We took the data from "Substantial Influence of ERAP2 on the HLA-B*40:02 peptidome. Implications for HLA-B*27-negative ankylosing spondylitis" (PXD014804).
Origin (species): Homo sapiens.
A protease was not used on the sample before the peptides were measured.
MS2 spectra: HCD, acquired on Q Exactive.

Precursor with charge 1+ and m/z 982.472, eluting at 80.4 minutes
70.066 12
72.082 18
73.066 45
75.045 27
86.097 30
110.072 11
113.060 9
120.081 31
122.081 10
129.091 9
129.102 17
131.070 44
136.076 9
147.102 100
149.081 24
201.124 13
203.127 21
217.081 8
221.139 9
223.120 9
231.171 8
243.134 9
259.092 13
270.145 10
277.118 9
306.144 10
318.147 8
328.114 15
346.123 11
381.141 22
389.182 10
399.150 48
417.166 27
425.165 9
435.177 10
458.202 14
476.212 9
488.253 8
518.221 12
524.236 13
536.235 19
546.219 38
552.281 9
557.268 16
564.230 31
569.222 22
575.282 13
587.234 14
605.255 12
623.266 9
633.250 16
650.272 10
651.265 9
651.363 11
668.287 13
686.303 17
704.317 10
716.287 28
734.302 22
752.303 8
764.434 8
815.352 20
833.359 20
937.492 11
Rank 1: EESAFSTVL, 99%
Calculated monoisotopic mass: 981.4655 Da; Bonds covered: 6 of 8; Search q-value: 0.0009; Protein match: DmX-like protein 1 (DMXL1, Q9Y485); Position in protein: 617-625; Species: Homo sapiens
Peak identities: immonium V = 72.082, immonium L/I = 86.097, immonium F = 120.081, y(2) = 231.171, b(2) = 259.092, int. SAF = 306.144, b(3) = 346.123, b(4)-H2O = 399.150, b(4) = 417.166, a(5) = 536.235, b(5)-H2O = 546.219, b(5) = 564.230, a(6) = 623.266, b(6)-H2O = 633.250, b(6) = 651.265, b(7)-H2O = 734.302, b(7) = 752.303, b(8)-H2O = 833.359